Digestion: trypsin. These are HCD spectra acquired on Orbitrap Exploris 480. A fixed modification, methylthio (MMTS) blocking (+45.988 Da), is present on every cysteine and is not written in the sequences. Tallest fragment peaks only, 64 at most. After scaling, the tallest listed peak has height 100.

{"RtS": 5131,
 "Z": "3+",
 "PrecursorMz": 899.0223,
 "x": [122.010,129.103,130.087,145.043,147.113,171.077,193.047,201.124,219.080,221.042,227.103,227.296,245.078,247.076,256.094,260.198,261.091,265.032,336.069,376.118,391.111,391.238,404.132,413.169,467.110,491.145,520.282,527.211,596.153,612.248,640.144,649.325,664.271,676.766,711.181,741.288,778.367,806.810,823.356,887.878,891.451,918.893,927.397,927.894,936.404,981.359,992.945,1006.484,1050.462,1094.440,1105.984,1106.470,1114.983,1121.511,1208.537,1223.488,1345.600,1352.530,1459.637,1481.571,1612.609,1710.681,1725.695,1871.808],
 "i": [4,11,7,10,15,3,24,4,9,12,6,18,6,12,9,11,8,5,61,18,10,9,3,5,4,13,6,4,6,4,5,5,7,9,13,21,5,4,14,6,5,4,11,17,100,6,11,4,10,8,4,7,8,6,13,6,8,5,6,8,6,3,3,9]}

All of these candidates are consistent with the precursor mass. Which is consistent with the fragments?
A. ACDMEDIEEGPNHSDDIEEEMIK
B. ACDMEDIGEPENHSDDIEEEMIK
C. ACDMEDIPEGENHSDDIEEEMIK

C, sequence ACDMEDIPEGENHSDDIEEEMIK.

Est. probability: 99%
Peaks accounted for:
m/z 147.113: y1
m/z 260.198: y2
m/z 391.238: y3
m/z 520.282: y4
m/z 649.325: y5
m/z 778.367: y6
m/z 891.451: y7
m/z 1006.484: y8
m/z 1121.511: y9
m/z 1208.537: y10
m/z 1345.600: y11
m/z 1459.637: y12
m/z 823.356: y14^2
m/z 887.878: y15^2
m/z 1871.808: y16
m/z 936.404: y16^2
m/z 992.945: y17^2
m/z 1050.462: y18^2
m/z 1114.983: y19^2
m/z 221.042: b2
m/z 336.069: b3
m/z 467.110: b4
m/z 596.153: b5
m/z 711.181: b6
m/z 129.103: y1-H2O
m/z 130.087: y1-NH3
m/z 927.397: y16-H2O^2
m/z 927.894: y16-NH3^2
m/z 1105.984: y19-H2O^2
m/z 1106.470: y19-NH3^2
m/z 193.047: a2
m/z 219.080: int(DM-CO)
m/z 227.103: int(PE)
m/z 245.078: int(ED)
m/z 247.076: int(DM)
m/z 261.091: int(ME)
m/z 265.032: int(CD)
m/z 376.118: int(DME)
m/z 413.169: int(PEGE)
m/z 491.145: int(DMED)
m/z 527.211: int(PEGEN)
m/z 664.271: int(PEGENH)